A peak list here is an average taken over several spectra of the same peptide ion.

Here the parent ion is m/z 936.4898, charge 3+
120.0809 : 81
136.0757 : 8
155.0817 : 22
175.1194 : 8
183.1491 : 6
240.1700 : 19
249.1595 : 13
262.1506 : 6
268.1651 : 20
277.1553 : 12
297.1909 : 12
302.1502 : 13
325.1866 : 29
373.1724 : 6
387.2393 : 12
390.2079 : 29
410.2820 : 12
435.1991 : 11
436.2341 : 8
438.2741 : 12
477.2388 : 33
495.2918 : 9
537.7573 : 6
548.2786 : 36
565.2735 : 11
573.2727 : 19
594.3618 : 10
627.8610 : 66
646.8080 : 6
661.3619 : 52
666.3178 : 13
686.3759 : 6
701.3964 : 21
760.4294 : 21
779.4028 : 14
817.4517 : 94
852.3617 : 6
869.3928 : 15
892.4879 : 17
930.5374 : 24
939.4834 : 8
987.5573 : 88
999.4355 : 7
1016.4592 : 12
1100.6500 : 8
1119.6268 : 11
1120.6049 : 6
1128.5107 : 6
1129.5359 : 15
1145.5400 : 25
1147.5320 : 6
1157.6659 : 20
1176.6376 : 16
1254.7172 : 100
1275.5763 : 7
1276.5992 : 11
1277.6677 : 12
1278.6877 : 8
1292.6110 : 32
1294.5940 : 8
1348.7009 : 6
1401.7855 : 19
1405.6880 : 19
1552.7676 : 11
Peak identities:
175.1194,y1 +R
262.1506,y2 +S
390.2079,y4 +GA
477.2388,y5 +S
548.2786,y6 +A
661.3619,y7 +I
760.4294,y8 +V
817.4517,y9 +G
930.5374,y10 +L
987.5573,y11 +G
1100.6500,y12 +I
1157.6659,y13 +G
1254.7172,y14 +P
627.8610,y14 2+
1401.7855,y15 +F
701.3964,y15 2+
277.1553,b2 +IY
1128.5107,b10-H2O
1275.5763,b11-H2O
249.1595,a2
155.0817,int PG
268.1651,int PGI
302.1502,int FPG
325.1866,int PGIG
438.2741,int PGIGL
495.2918,int PGIGLG
120.0809,imm. F
136.0757,imm. Y
1276.5992,b11-H2O iso1
Possible sequences: {"IYPIAQC[Carbamidomethyl]NN[Deamidated]AFIFPGIGLGVIASGASR": "50%", "IYPIAQC[Carbamidomethyl]N[Deamidated]NAFIFPGIGLGVIASGASR": "45%"}
The peaks do not settle the modification site.
Source protein: NAD-dependent malic enzyme (maeA, P26616)

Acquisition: This sample is of Escherichia coli origin. Spectra were acquired by HCD fragmentation.